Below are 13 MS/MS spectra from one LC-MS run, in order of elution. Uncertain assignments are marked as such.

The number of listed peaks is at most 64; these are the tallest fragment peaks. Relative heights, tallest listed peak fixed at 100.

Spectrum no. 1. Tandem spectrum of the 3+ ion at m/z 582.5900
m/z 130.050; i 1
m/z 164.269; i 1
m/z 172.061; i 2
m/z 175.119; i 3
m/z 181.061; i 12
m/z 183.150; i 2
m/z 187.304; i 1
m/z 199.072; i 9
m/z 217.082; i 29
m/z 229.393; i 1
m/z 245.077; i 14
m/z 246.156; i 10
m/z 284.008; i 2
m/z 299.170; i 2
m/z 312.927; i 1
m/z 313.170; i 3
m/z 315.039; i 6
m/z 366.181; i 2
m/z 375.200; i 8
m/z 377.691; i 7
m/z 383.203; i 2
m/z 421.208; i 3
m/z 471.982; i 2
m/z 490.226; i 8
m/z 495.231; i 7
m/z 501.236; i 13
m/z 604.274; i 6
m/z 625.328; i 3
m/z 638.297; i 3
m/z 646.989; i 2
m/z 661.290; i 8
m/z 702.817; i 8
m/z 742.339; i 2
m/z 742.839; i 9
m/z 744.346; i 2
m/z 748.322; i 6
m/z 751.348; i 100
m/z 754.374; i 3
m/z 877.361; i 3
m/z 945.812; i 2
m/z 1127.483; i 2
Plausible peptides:
1. DEPERIEESGNDEAR | very strong, 99%
Formula: C68H108N22O32; Monoisotopic mass: 1744.7500 Da; Organism: Homo sapiens
Assignments: 175.119 (y1), 217.082 (a2), 245.077 (b2), 246.156 (y2), 375.200 (y3), 383.203 (PER internal), 490.226 (y4), 501.236 (y13(3+)), 604.274 (y5), 625.328 (PERIE internal), 638.297 (y11(2+)), 661.290 (y6), 702.817 (y12(2+)), 742.339 (y13-H2O(2+)), 742.839 (y13-NH3(2+)), 748.322 (y7), 751.348 (y13(2+)), 754.374 (PERIEE internal), 877.361 (y8)

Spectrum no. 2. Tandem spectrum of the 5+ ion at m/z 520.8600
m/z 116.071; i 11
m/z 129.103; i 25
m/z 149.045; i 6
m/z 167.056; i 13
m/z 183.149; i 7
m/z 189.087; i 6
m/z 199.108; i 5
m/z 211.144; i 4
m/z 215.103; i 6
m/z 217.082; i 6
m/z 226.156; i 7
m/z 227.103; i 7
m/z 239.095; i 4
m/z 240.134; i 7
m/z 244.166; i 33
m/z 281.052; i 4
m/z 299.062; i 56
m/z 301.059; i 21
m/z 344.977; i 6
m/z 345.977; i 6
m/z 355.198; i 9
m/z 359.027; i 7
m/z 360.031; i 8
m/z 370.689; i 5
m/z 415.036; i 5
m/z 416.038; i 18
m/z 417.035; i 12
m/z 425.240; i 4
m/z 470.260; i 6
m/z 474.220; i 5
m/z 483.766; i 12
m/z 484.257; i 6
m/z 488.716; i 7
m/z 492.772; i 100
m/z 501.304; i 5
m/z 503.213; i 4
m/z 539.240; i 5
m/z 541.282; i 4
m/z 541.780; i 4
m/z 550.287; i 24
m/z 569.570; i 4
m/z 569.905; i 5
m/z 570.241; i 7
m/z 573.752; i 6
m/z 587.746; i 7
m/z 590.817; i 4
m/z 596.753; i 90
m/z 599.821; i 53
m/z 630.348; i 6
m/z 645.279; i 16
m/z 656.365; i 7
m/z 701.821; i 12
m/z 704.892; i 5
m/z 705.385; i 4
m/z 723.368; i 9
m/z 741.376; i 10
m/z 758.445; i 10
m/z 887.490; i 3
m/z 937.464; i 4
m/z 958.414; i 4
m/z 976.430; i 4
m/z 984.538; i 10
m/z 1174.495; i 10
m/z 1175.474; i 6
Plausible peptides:
1. SEKESEKSDGDPIVDPEKEKEPK | very strong, 99%
Formula: C109H178N28O45; Monoisotopic mass: 2599.2501 Da; Organism: Homo sapiens
Assignments: 129.103 (y1-H2O), 183.149 (PI-CO internal), 189.087 (a2), 199.108 (PE-CO internal), 211.144 (PI internal), 215.103 (VD internal), 217.082 (b2), 226.156 (y2-H2O), 227.103 (PE internal), 244.166 (y2), 355.198 (y3-H2O), 425.240 (DPIV internal), 470.260 (y12(3+)), 474.220 (b4), 483.766 (y8-H2O(2+)), 484.257 (y8-NH3(2+)), 492.772 (y8(2+)), 501.304 (y4), 539.240 (b10(2+)), 541.282 (y9-H2O(2+)), 541.780 (y9-H2O(2+) 13C), 550.287 (y9(2+)), 587.746 (b11-H2O(2+)), 590.817 (y10-H2O(2+)), 596.753 (b11(2+)), 599.821 (y10(2+)), 630.348 (y5), 645.279 (b12(2+)), 656.365 (y11(2+)), 701.821 (b13(2+)), 704.892 (y12(2+)), 741.376 (PEKEKE internal), 758.445 (y6), 887.490 (y7), 984.538 (y8), 1174.495 (b11-H2O), 1175.474 (b11-NH3)

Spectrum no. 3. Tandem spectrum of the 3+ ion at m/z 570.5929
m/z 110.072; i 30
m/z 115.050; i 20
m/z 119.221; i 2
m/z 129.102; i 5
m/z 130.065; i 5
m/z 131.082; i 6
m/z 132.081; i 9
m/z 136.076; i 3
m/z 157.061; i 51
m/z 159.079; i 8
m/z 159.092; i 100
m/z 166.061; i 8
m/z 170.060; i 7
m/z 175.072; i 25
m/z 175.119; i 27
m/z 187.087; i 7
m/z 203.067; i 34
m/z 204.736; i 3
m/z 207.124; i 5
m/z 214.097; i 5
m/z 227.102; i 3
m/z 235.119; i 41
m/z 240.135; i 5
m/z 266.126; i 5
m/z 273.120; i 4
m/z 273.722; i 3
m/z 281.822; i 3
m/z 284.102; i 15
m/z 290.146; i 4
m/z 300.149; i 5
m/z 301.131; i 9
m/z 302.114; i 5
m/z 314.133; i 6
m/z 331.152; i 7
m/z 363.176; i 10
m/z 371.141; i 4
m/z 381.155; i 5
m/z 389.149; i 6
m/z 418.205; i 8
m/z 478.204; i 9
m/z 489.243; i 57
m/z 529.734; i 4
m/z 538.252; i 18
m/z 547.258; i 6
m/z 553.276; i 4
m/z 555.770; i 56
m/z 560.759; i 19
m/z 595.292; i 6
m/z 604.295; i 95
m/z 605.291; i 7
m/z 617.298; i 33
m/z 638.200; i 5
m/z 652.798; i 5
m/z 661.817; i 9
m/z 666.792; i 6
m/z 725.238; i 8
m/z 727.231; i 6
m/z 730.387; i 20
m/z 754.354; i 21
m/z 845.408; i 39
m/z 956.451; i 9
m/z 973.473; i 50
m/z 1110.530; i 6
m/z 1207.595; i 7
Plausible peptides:
1. SDWNPHQDLQAQDR | very strong, 99%
Formula: C71H104N24O26; Monoisotopic mass: 1708.7554 Da
Assignments: 110.072 (imm H), 159.092 (imm W), 175.072 (a2), 175.119 (y1), 203.067 (b2), 207.124 (PH-CO internal), 235.119 (PH internal), 266.126 (HQ internal), 273.120 (y2-NH3), 290.146 (y2), 300.149 (y5-H2O(2+)), 301.131 (WN internal), 302.114 (DW internal), 363.176 (PHQ internal), 381.155 (HQD internal), 389.149 (b3), 418.205 (y3), 478.204 (PHQD internal), 489.243 (y4), 547.258 (y9-NH3(2+)), 555.770 (y9(2+)), 595.292 (y10-H2O(2+)), 604.295 (y10(2+)), 617.298 (y5), 652.798 (y11-NH3(2+)), 730.387 (y6), 754.354 (y12(2+)), 845.408 (y7), 956.451 (y8-NH3), 973.473 (y8), 1110.530 (y9), 1207.595 (y10)

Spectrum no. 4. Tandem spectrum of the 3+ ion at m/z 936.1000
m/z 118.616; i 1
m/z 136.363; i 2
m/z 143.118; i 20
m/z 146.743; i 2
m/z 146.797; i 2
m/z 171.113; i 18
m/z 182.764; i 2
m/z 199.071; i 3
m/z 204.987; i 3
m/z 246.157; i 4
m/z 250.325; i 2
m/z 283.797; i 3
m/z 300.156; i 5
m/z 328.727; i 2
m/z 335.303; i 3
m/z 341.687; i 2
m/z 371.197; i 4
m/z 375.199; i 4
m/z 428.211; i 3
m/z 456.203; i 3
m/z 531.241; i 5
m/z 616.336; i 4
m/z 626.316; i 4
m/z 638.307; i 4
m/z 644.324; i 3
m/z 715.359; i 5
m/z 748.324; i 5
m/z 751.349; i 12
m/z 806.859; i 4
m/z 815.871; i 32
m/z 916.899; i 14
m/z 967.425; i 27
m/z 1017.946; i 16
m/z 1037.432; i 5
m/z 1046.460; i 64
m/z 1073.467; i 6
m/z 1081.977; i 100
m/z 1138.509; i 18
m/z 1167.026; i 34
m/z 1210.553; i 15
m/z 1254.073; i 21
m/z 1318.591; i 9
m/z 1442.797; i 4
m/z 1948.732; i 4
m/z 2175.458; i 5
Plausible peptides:
1. GLESSGIAGTTSDEPERIEESGNDEAR | strong, 90%
Formula: C111H180N34O51; Monoisotopic mass: 2805.2537 Da; Organism: Homo sapiens
Assignments: 143.118 (a2), 171.113 (b2), 246.157 (y2), 300.156 (b3), 375.199 (y3), 531.241 (b6), 626.316 (b7-H2O), 638.307 (y11(2+)), 644.324 (b7), 715.359 (b8), 748.324 (y7), 751.349 (y13(2+)), 806.859 (y14-H2O(2+)), 815.871 (y14(2+)), 916.899 (y16(2+)), 967.425 (y17(2+)), 1017.946 (y18(2+)), 1046.460 (y19(2+)), 1073.467 (y20-NH3(2+)), 1081.977 (y20(2+)), 1138.509 (y21(2+)), 1167.026 (y22(2+)), 1210.553 (y23(2+)), 1254.073 (y24(2+)), 1318.591 (y25(2+))

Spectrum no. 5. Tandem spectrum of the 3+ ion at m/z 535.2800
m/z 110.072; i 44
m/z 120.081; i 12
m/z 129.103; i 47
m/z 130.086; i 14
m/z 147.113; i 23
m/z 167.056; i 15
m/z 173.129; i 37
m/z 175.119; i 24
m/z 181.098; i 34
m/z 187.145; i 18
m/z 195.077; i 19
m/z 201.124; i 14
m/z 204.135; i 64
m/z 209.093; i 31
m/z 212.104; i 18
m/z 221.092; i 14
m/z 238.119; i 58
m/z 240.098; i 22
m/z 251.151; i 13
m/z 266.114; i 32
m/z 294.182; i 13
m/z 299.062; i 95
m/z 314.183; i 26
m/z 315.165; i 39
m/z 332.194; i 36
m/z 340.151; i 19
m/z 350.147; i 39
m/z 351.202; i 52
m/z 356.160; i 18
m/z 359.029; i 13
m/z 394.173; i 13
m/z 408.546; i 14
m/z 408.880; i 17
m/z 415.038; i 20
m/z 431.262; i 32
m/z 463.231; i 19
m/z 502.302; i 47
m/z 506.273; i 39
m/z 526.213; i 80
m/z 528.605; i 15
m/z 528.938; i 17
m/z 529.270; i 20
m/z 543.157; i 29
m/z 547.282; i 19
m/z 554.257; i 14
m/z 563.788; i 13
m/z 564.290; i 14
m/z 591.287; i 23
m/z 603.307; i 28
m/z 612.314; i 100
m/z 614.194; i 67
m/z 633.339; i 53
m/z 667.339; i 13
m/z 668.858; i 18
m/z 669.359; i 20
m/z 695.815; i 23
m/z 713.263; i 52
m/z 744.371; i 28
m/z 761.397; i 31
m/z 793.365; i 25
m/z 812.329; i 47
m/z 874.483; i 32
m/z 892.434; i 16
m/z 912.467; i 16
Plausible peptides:
1. [+42.0106]-QPLPDHLQMAVQGK | very strong, 99%
Formula: C70H114N20O21S; Monoisotopic mass: 1602.8188 Da; Organism: Homo sapiens
Assignments: 110.072 (imm H), 129.103 (y1-H2O), 130.086 (y1-NH3), 147.113 (y1), 204.135 (y2), 314.183 (y3-H2O), 315.165 (y3-NH3), 332.194 (y3), 350.147 (PDH internal), 408.546 (y11(3+)), 408.880 (y11(3+) 13C), 431.262 (y4), 463.231 (LPDH internal), 502.302 (y5), 506.273 (y9(2+)), 563.788 (y10(2+)), 564.290 (y10(2+) 13C), 591.287 (PDHLQ internal), 603.307 (y11-H2O(2+)), 612.314 (y11(2+)), 633.339 (y6), 668.858 (y12(2+)), 669.359 (y12(2+) 13C), 744.371 (y7-NH3), 761.397 (y7), 874.483 (y8)

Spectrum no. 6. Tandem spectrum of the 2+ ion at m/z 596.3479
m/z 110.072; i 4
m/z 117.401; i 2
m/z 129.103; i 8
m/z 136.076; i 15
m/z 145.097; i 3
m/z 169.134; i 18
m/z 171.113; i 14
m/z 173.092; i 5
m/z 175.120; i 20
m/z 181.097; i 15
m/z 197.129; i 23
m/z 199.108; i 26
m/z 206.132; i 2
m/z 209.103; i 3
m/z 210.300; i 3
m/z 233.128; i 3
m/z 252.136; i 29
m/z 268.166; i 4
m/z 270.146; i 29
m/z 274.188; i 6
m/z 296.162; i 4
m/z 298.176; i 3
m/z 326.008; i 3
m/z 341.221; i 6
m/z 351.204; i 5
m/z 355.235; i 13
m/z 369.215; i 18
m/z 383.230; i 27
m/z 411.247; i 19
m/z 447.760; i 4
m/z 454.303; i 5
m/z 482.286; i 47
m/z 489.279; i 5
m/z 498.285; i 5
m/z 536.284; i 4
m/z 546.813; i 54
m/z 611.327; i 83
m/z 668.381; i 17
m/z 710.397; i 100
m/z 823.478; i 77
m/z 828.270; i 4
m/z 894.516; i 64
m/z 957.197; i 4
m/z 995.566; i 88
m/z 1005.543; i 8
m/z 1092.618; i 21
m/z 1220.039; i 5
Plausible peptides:
1. VPTALVEAHVR | very strong, 99%
Formula: C53H90N16O15; Monoisotopic mass: 1190.6772 Da; Organism: Homo sapiens
Assignments: 110.072 (imm H), 145.097 (TA-CO internal), 169.134 (a2), 171.113 (PT-CO internal), 173.092 (TA internal), 175.120 (y1), 181.097 (PT-H2O internal), 197.129 (b2), 199.108 (PT internal), 209.103 (AH internal), 252.136 (PTA-H2O internal), 270.146 (PTA internal), 274.188 (y2), 298.176 (b3), 341.221 (a4), 351.204 (b4-H2O), 369.215 (b4), 383.230 (PTAL internal), 411.247 (y3), 447.760 (y8(2+)), 482.286 (y4), 489.279 (y9-H2O(2+)), 498.285 (y9(2+)), 546.813 (y10(2+)), 611.327 (y5), 823.478 (y7), 894.516 (y8), 995.566 (y9), 1092.618 (y10)

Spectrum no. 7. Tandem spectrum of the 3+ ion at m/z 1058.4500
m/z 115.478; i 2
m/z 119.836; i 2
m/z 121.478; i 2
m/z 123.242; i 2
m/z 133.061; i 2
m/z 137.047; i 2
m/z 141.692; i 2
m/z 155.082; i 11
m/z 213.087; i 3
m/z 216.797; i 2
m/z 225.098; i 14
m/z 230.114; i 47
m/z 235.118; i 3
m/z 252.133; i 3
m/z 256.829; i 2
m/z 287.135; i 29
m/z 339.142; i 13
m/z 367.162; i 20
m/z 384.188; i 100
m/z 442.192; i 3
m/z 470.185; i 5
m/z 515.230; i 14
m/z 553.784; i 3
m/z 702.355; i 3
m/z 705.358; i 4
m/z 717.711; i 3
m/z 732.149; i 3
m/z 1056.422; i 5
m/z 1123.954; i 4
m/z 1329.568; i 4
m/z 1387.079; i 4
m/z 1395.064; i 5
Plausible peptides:
1. SHNMPSDGMVGGGPPAPHMQNQMNGQMPGPN isolated at M+1 | strong, 90%
Formula: C128H198N42O43S5; Monoisotopic mass: 3171.3201 Da; Organism: Homo sapiens
Assignments: 133.061 (y1), 155.082 (GP internal), 213.087 (y2-NH3), 225.098 (b2), 230.114 (y2), 235.118 (PH internal), 252.133 (GPP internal), 287.135 (y3), 339.142 (b3), 367.162 (y4-NH3), 384.188 (y4), 470.185 (b4), 515.230 (y5), 1056.422 (b10), 1329.568 (b26(2+)), 1395.064 (b27(2+))

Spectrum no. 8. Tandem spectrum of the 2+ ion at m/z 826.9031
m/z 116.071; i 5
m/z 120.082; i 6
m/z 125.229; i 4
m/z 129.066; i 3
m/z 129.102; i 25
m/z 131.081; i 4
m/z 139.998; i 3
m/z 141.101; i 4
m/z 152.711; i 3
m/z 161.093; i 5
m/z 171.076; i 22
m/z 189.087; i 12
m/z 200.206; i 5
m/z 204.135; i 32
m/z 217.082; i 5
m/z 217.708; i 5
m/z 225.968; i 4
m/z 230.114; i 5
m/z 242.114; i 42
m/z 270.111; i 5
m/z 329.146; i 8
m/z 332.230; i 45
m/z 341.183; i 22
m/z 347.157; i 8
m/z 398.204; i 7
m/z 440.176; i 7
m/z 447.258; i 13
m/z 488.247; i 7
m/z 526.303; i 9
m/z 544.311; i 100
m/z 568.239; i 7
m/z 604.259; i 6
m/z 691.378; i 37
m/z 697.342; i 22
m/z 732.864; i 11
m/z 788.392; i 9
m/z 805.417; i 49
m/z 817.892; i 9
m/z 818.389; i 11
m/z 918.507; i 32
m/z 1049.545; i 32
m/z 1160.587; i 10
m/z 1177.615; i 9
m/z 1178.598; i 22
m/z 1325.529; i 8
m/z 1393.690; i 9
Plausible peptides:
1. TSASQQ[+0.9840]MLNFPDKGK | moderate, 75%
2. TSASQ[+0.9840]QMLNFPDKGK | very weak, 25%
Organism: Homo sapiens
Assignments for the first candidate: 120.082 (imm F), 129.102 (y1-H2O), 161.093 (a2), 171.076 (b2-H2O), 189.087 (b2), 204.135 (y2), 242.114 (b3-H2O), 329.146 (b4-H2O), 332.230 (y3), 341.183 (PDK internal), 347.157 (b4), 398.204 (PDKG internal), 447.258 (y4), 526.303 (y5-H2O), 544.311 (y5), 604.259 (b6), 691.378 (y6), 697.342 (y12(2+)), 732.864 (y13(2+)), 788.392 (y7-NH3), 805.417 (y7), 817.892 (prec-H2O(2+)), 818.389 (prec-NH3(2+)), 918.507 (y8), 1049.545 (y9), 1160.587 (y10-H2O), 1178.598 (y10), 1393.690 (y12)

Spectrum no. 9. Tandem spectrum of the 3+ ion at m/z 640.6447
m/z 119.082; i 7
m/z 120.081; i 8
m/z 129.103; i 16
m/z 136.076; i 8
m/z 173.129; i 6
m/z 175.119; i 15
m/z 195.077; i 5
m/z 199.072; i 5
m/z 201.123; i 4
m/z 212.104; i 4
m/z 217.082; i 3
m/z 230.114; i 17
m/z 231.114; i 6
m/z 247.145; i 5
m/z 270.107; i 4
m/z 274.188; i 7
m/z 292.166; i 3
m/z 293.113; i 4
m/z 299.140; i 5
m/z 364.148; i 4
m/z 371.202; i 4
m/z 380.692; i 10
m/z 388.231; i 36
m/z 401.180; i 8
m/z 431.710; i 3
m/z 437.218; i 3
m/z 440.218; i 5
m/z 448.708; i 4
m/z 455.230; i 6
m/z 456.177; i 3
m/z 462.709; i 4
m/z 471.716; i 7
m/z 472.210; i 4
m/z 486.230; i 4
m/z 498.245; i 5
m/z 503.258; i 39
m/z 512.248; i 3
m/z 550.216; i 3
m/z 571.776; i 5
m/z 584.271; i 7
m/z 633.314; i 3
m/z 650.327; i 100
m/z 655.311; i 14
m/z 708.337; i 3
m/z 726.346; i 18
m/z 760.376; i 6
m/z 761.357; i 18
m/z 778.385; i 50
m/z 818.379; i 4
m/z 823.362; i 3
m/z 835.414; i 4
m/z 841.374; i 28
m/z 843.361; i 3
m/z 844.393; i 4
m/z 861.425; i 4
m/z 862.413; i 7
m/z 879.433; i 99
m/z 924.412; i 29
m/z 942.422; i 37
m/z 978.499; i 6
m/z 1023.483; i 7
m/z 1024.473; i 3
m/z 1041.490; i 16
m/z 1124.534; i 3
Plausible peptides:
1. KYYEAADTVTQFDNVR | very strong, 99%
Formula: C85H126N22O29; Monoisotopic mass: 1918.9061 Da; Organism: Homo sapiens
Assignments: 120.081 (imm F), 136.076 (imm Y), 173.129 (TV-CO internal), 175.119 (y1), 199.072 (DT-H2O internal), 201.123 (TV internal), 212.104 (TQ-H2O internal), 217.082 (DT internal), 230.114 (TQ internal), 274.188 (y2), 292.166 (b2), 293.113 (YE internal), 364.148 (YEA internal), 371.202 (y3-NH3), 380.692 (y6-H2O(2+)), 388.231 (y3), 431.710 (y7-NH3(2+)), 437.218 (b3-H2O), 440.218 (y7(2+)), 455.230 (b3), 456.177 (YYE internal), 462.709 (b8-H2O(2+)), 471.716 (b8(2+)), 486.230 (y4-NH3), 503.258 (y4), 512.248 (b9-H2O(2+)), 571.776 (b10(2+)), 584.271 (b4), 633.314 (y11(2+)), 650.327 (y5), 655.311 (b5), 708.337 (b6-H2O), 726.346 (b6), 760.376 (y6-H2O), 761.357 (y6-NH3), 778.385 (y6), 823.362 (b7-H2O), 841.374 (b7), 861.425 (y7-H2O), 862.413 (y7-NH3), 879.433 (y7), 924.412 (b8-H2O), 942.422 (b8), 978.499 (y8), 1023.483 (b9-H2O), 1024.473 (b9-NH3), 1041.490 (b9), 1124.534 (b10-H2O)

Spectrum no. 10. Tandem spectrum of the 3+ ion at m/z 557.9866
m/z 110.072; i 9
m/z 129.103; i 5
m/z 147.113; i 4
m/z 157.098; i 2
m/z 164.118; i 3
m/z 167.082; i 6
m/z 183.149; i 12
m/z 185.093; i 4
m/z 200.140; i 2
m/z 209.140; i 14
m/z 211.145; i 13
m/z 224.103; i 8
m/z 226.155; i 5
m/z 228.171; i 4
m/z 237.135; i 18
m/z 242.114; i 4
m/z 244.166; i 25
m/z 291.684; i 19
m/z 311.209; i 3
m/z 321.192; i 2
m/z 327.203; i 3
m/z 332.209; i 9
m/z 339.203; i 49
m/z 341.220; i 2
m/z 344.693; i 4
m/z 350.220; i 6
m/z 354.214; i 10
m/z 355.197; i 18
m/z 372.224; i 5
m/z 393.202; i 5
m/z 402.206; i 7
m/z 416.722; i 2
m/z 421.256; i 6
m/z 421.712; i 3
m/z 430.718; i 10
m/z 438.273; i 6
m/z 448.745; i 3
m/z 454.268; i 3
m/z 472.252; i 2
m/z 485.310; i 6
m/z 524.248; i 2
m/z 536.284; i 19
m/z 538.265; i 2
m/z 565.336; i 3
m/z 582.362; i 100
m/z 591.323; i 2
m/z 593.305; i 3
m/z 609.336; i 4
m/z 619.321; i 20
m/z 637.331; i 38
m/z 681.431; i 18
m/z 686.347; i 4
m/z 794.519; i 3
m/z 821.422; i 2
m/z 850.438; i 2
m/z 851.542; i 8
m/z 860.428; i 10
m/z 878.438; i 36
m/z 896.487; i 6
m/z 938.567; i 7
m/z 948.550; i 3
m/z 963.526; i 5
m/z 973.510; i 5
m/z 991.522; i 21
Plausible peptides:
1. HVLADTPSGLVPLQPK | very strong, 99%
Formula: C76H126N20O22; Monoisotopic mass: 1670.9356 Da; Organism: Homo sapiens
Assignments: 110.072 (imm H), 129.103 (y1-H2O), 147.113 (y1), 157.098 (PS-CO internal), 167.082 (PS-H2O internal), 183.149 (PL-CO internal), 185.093 (PS internal), 209.140 (a2), 211.145 (PL internal), 224.103 (PSG-H2O internal), 226.155 (y2-H2O), 237.135 (b2), 242.114 (PSG internal), 244.166 (y2), 291.684 (y5(2+)), 332.209 (b3-H2O), 339.203 (PLQ internal), 341.220 (y6(2+)), 350.220 (b3), 354.214 (y3-H2O), 355.197 (y3-NH3), 372.224 (y3), 402.206 (b8-H2O(2+)), 421.256 (b4), 430.718 (b9-H2O(2+)), 438.273 (VPLQ internal), 454.268 (PSGLV internal), 485.310 (y4), 536.284 (b5), 565.336 (y5-NH3), 582.362 (y5), 609.336 (a6), 619.321 (b6-H2O), 637.331 (b6), 681.431 (y6), 794.519 (y7), 821.422 (b8), 850.438 (a9), 851.542 (y8), 860.428 (b9-H2O), 878.438 (b9), 938.567 (y9), 963.526 (a10), 973.510 (b10-H2O), 991.522 (b10)

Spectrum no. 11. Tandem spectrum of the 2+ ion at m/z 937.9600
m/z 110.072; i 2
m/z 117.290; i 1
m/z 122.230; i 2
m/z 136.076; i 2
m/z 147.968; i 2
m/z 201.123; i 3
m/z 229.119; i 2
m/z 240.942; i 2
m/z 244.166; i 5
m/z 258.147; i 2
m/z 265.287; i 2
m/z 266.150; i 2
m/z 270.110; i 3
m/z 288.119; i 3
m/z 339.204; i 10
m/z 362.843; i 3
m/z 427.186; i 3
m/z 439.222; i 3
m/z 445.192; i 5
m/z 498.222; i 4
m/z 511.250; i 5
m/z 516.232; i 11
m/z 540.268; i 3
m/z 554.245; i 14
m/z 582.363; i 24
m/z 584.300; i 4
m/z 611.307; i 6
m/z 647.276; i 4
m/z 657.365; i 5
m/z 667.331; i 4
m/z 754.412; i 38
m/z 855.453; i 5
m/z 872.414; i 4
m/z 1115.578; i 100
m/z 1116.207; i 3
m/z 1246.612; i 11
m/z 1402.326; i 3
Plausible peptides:
1. ASELDLMPYTPPQSTPK | strong, 90%
Formula: C83H131N19O28S; Monoisotopic mass: 1873.9132 Da; Organism: Homo sapiens
Assignments: 136.076 (imm Y), 201.123 (LD-CO internal), 229.119 (LD internal), 244.166 (y2), 270.110 (b3-H2O), 288.119 (b3), 445.192 (SELD internal), 498.222 (b5-H2O), 511.250 (PPQST internal), 516.232 (b5), 611.307 (b6-H2O), 657.365 (y6), 754.412 (y7), 855.453 (y8), 1115.578 (y10), 1246.612 (y11)

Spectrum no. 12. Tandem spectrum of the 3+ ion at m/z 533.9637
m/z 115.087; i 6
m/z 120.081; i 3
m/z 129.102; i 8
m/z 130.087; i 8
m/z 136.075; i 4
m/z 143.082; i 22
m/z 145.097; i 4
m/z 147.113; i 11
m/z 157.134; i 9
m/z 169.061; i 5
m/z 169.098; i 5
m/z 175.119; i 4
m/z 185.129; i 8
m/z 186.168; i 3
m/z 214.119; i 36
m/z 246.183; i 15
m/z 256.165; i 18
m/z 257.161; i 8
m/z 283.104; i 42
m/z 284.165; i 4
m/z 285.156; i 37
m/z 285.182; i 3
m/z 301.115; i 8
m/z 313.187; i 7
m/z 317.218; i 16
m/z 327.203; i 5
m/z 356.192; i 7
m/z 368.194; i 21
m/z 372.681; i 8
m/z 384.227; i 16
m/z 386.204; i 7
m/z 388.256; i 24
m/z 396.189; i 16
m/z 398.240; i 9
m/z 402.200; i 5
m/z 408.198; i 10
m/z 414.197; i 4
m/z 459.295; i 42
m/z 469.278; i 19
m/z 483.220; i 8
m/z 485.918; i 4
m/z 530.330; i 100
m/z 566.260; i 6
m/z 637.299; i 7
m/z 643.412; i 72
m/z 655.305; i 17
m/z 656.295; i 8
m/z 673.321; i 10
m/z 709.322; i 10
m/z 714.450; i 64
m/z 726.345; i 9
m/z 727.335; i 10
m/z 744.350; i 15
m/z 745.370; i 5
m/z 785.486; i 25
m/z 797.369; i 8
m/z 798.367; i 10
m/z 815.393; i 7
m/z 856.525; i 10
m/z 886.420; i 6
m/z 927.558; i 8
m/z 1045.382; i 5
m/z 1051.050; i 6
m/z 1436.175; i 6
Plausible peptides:
1. EGNLSTAAAAALAAAAVK | very strong, 99%
Formula: C68H118N20O24; Monoisotopic mass: 1598.8628 Da; Organism: Homo sapiens
Assignments: 115.087 (AA-CO internal), 129.102 (y1-H2O), 130.087 (y1-NH3), 143.082 (AA internal), 147.113 (y1), 157.134 (AL-CO internal), 169.061 (b2-H2O), 185.129 (AL internal), 214.119 (AAA internal), 246.183 (y2), 256.165 (AAL internal), 283.104 (b3-H2O), 285.156 (GNL internal), 301.115 (b3), 313.187 (AAAV internal), 317.218 (y3), 327.203 (AAAL internal), 386.204 (a4), 388.256 (y4), 396.189 (b4-H2O), 414.197 (b4), 459.295 (y5), 483.220 (b5-H2O), 530.330 (y6), 643.412 (y7), 655.305 (b7-H2O), 656.295 (b7-NH3), 673.321 (b7), 714.450 (y8), 726.345 (b8-H2O), 727.335 (b8-NH3), 744.350 (b8), 785.486 (y9), 797.369 (b9-H2O), 798.367 (b9-NH3), 815.393 (b9), 856.525 (y10), 886.420 (b10), 927.558 (y11)

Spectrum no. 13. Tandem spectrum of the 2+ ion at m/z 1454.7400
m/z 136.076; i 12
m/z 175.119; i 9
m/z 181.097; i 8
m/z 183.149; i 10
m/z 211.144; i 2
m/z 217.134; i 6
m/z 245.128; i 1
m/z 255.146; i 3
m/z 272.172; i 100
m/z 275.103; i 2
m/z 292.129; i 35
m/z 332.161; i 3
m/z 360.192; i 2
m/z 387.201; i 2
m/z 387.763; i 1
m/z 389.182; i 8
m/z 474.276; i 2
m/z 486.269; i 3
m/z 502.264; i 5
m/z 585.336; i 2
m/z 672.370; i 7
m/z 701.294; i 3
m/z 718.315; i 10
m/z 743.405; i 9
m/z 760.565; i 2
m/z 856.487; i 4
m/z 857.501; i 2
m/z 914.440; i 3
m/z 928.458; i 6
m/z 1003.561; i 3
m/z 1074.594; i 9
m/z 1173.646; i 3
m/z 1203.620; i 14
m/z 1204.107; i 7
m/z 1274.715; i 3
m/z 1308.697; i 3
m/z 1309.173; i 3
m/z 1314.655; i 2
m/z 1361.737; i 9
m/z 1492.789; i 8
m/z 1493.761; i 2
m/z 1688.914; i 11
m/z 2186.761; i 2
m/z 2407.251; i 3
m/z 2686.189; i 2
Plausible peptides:
1. YQPIPFSQSGNPVMSTVAFLASVVDPR isolated at M+1 | weak, 45%
2. YQPIPFSQ[+0.9840]SGNPVMSTVAFLASVVDPR | very weak, 25%
3. YQPIPFSQSGN[+0.9840]PVMSTVAFLASVVDPR | very weak, 20%
Organism: Homo sapiens
Assignments for the first candidate: 136.076 (imm Y), 175.119 (y1), 183.149 (PI-CO internal), 211.144 (PI internal), 217.134 (PF-CO internal), 245.128 (PF internal), 255.146 (y2-NH3), 272.172 (y2), 275.103 (b2-NH3), 292.129 (b2), 332.161 (PFS internal), 387.201 (y3), 389.182 (b3), 486.269 (y4), 502.264 (b4), 585.336 (y5), 672.370 (y6), 743.405 (y7), 856.487 (y8), 1003.561 (y9), 1074.594 (y10), 1173.646 (y11), 1203.620 (y23(2+)), 1274.715 (y12), 1308.697 (y25(2+)), 1361.737 (y13), 1492.789 (y14), 1688.914 (y16)

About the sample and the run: Material from Homo sapiens was analysed. Which fragmentation method? HCD.